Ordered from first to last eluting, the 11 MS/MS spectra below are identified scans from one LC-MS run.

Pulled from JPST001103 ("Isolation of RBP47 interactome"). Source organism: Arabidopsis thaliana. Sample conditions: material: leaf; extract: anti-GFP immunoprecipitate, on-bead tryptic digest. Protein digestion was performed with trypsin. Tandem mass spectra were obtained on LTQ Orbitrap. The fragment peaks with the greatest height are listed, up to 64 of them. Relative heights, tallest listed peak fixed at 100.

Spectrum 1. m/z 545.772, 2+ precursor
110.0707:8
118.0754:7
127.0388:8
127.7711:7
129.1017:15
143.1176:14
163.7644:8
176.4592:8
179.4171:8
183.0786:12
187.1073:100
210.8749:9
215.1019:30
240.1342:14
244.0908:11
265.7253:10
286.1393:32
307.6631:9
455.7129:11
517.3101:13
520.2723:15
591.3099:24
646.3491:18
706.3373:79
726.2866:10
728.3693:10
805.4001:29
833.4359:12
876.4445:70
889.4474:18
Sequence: DVAVDAATGSGK, 90%
Bonds covered: 5 of 11
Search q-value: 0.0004
Fragment matches: 129.1017: y1-H2O+; 187.1073: a2+; 215.1019: b2+; 286.1393: b3+; 520.2723: y6+; 591.3099: y7+; 706.3373: y8+; 805.4001: y9+; 876.4445: y10+

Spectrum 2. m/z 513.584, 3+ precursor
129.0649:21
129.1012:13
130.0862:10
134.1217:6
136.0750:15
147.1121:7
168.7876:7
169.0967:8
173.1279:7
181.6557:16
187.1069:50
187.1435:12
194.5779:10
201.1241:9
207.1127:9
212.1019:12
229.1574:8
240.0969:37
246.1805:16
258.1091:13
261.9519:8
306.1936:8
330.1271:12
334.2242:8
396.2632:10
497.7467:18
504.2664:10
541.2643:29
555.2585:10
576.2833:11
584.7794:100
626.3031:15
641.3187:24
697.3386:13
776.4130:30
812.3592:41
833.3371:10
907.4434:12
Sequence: EQISSSMGTKDEVK, 99%
Bonds covered: 8 of 13
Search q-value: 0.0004
Fragment matches: 129.1012: y1-H2O+; 130.0862: y1-NH3+; 147.1121: y1+; 173.1279: internal IS-CO; 201.1241: internal IS; 229.1574: y2-NH3+; 240.0969: b2-H2O+; 246.1805: y2+; 258.1091: b2+; 497.7467: y9++; 541.2643: y10++; 584.7794: y11++; 641.3187: y12++; 776.4130: y7+; 907.4434: y8+

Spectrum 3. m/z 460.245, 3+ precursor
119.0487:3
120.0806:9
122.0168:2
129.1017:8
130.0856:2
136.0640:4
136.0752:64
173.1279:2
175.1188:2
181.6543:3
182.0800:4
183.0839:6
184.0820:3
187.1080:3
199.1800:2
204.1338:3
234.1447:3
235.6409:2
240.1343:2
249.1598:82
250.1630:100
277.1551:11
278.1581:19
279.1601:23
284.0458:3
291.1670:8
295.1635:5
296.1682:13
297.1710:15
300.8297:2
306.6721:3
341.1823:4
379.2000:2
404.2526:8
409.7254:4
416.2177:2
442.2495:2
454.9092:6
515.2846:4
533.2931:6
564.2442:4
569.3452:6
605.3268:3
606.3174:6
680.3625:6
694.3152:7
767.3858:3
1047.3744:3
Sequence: KKEEPSFELSGK, 90%
Bonds covered: 8 of 11
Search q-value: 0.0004
Fragment matches: 120.0806: Imm-F; 129.1017: b2++; 130.0856: y1-NH3+; 187.1080: y2-NH3+; 204.1338: y2+; 291.1670: y3+; 306.6721: b5++; 341.1823: b6-H2O++; 404.2526: y4+; 515.2846: b4+; 533.2931: y5+; 680.3625: y6+; 767.3858: y7+

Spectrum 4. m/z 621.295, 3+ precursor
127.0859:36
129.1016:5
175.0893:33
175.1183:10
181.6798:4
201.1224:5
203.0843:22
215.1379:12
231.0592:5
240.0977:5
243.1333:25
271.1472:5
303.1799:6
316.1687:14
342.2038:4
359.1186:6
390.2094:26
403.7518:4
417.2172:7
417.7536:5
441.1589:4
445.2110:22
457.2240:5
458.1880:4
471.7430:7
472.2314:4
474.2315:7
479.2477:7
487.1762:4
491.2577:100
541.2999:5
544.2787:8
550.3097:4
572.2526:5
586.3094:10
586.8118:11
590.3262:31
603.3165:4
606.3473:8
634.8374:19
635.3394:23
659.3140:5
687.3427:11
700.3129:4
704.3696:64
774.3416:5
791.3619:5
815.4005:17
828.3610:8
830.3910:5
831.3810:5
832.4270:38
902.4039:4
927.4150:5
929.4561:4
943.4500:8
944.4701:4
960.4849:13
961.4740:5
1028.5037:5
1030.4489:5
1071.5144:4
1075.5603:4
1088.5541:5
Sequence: AMLEVDDQQQNVTSQR, 99%
Bonds covered: 14 of 15
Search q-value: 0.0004
Fragment matches: 175.0893: a2+; 175.1183: y1+; 201.1224: internal VT; 203.0843: b2+; 215.1379: internal LE-CO; 231.0592: internal DD; 243.1333: internal LE; 303.1799: y2+; 316.1687: b3+; 342.2038: internal LEV; 359.1186: internal DDQ; 390.2094: y3+; 417.2172: a4+; 445.2110: b4+; 458.1880: internal VDDQ; 471.7430: y8-H2O++; 472.2314: y8-NH3++; 474.2315: y4-NH3+; 487.1762: internal DDQQ; 491.2577: y4+; 544.2787: b5+; 590.3262: y5+; 659.3140: b6+; 687.3427: y6-NH3+; 704.3696: y6+; 774.3416: b7+; 815.4005: y7-NH3+; 830.3910: y14++; 832.4270: y7+; 943.4500: y8-NH3+; 960.4849: y8+; 1030.4489: b9+; 1071.5144: y9-NH3+; 1088.5541: y9+

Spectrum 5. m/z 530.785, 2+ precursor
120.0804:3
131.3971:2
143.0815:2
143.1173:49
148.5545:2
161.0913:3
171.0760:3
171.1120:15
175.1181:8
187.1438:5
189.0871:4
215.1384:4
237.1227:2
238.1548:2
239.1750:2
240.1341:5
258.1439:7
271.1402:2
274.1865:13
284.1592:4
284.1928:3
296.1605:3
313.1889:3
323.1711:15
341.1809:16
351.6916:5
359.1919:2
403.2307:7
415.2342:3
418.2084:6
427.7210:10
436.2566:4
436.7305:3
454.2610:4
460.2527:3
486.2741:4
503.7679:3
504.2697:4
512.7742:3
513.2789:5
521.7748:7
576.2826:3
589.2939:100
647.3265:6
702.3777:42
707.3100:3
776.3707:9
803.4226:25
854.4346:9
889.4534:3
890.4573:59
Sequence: GLSTIGEEVR, 99%
Bonds covered: 7 of 9
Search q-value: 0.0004
Fragment matches: 143.1173: a2+; 161.0913: internal ST-CO; 171.0760: internal ST-H2O; 171.1120: b2+; 175.1181: y1+; 187.1438: internal TI-CO; 189.0871: internal ST; 215.1384: internal TI; 240.1341: b3-H2O+; 258.1439: b3+; 274.1865: y2+; 341.1809: b4-H2O+; 351.6916: y6++; 359.1919: b4+; 403.2307: y3+; 436.7305: y8-H2O++; 454.2610: b5-H2O+; 521.7748: precursor-H2O++; 589.2939: y5+; 702.3777: y6+; 803.4226: y7+; 890.4573: y8+

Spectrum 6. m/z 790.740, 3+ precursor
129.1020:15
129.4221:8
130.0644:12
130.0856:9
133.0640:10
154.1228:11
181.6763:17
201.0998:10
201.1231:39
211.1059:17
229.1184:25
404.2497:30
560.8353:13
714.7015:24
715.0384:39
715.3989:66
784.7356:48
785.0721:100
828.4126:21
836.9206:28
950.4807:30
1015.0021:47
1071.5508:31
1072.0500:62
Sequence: EVIENLKQEEEGKEPVDASVK, 90%
Bonds covered: 6 of 20
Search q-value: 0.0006
Fragment matches: 129.1020: y1-H2O+; 130.0856: y1-NH3+; 201.1231: a2+; 211.1059: b2-H2O+; 229.1184: b2+; 404.2497: y4+; 714.7015: y19+++; 715.0384: y19+++ iso1; 715.3989: y7+; 784.7356: precursor-H2O+++; 785.0721: precursor-NH3+++; 828.4126: b14++; 836.9206: y15++; 950.4807: y17++; 1015.0021: y18++; 1071.5508: y19++; 1072.0500: y19++ iso1

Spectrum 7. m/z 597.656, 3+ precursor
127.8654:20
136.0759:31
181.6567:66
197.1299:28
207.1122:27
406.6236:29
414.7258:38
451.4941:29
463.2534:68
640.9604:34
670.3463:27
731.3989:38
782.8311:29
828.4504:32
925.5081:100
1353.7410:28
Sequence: LAQEVEPVPPPSLSAEK, 90%
Bonds covered: 4 of 16
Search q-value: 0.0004
Fragment matches: 197.1299: internal PV; 414.7258: y8++; 463.2534: y9++; 670.3463: b6+; 731.3989: y7+; 828.4504: y8+; 925.5081: y9+

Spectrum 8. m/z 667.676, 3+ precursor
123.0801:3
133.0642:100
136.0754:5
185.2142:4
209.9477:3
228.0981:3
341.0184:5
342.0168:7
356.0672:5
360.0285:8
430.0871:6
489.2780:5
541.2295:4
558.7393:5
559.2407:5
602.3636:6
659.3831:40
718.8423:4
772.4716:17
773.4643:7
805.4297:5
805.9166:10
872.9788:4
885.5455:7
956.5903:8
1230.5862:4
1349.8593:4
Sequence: SGTQQQDHYALLGLSNLR, 90%
Bonds covered: 6 of 17
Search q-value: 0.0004
Fragment matches: 136.0754: Imm-Y; 228.0981: b3-H2O+; 489.2780: y4+; 558.7393: b10++; 559.2407: b10++ iso1; 602.3636: y5+; 659.3831: y6+; 772.4716: y7+; 805.4297: y14-H2O++; 805.9166: y14-NH3++; 885.5455: y8+; 956.5903: y9+

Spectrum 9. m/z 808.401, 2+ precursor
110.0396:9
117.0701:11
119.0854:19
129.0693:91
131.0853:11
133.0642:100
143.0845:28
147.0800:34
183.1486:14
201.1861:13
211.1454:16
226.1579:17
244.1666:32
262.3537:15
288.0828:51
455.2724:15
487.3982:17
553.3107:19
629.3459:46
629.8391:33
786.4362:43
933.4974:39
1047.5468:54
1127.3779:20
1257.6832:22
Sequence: GDDAPINFGSVGELPK, 90%
Bonds covered: 6 of 15
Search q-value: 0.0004
Fragment matches: 244.1666: y2+; 288.0828: b3+; 629.3459: y12++; 786.4362: y8+; 933.4974: y9+; 1047.5468: y10+; 1257.6832: y12+

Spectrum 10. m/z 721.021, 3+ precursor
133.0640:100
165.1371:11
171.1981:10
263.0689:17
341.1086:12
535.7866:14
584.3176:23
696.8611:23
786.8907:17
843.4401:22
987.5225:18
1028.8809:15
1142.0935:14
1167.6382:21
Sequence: DM[Oxidation]NVLYQNPHEAQLLFGR, 90%
Bonds covered: 5 of 17
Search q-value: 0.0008
Fragment matches: 263.0689: b2+; 535.7866: y9++; 584.3176: y10++; 696.8611: y12-NH3++; 786.8907: y13++; 843.4401: y14++; 1167.6382: y10+

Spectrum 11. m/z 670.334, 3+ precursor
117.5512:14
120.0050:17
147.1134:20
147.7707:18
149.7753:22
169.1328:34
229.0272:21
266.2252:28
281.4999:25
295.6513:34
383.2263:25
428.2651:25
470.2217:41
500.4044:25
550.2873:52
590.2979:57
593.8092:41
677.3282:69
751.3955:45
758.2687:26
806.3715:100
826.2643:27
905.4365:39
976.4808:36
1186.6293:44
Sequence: [Gln->pyro-Glu]-QELPVSGEPLAVESPMTNK, 90%
Bonds covered: 8 of 18
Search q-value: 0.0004
Fragment matches: 147.1134: y1+; 295.6513: y5++; 470.2217: internal PVSGE; 550.2873: b5+; 590.2979: y5+; 593.8092: y11++; 677.3282: y6+; 806.3715: y7+; 905.4365: y8+; 976.4808: y9+; 1186.6293: y11+